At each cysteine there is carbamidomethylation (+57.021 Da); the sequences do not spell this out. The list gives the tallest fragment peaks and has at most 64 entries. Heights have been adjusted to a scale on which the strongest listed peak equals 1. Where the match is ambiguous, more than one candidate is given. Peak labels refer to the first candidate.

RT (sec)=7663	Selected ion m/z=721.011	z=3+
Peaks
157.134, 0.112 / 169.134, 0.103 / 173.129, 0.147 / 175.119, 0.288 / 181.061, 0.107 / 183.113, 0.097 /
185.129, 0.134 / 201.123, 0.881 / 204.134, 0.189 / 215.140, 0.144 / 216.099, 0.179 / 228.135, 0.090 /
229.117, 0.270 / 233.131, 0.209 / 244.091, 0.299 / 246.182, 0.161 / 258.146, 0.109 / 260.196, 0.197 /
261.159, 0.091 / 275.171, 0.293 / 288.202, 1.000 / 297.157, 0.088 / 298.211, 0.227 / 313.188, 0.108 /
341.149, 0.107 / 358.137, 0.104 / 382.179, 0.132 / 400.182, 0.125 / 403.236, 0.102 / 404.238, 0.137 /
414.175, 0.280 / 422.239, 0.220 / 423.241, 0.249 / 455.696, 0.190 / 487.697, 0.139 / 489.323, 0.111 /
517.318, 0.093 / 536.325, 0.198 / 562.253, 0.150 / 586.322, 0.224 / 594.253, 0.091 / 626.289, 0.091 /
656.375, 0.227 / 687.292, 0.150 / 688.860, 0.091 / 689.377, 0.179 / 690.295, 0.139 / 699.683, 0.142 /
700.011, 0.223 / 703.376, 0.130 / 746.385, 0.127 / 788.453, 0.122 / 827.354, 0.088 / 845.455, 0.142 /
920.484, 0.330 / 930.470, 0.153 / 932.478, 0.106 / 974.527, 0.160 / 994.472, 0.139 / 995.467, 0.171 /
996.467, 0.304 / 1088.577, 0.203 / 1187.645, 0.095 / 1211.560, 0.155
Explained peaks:
246.182	y2+
173.129	y3++
788.453	y7+
974.527	y8+
1088.577	y9+
1187.645	y10+
690.295	b5+
827.354	b6+
414.175	b6++
487.697	b7++
594.253	b9++
687.292	b10++
626.289	b5-CH4SO+
699.683	prec-CH4SO+++
700.011	prec-CH4SO+++ isotope
Assignment: RM(ox)EQEHM(ox)VNWVEQSVVK [confident, 99%]
Chemical formula: C91H145N27O30S2 | Theoretical neutral mass: 2160.0092 Da | Explained intensity: 19% | Bond coverage: 8 of 16 | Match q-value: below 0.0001 | From protein: ATP synthase subunit b (atp5pb, Q5XJJ3) | Location: 205-221 | Precursor neutral mass: 2160.011 Da

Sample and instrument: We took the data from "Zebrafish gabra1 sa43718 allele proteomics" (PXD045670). The sample was obtained from Danio rerio. TCA precipitation, PreOmics iST tryptic digestion, C18 nanoLC (180 min gradient), Q Exactive Plus DDA top10 positive mode, label-free spectral counts. Enzyme used for proteolysis: trypsin.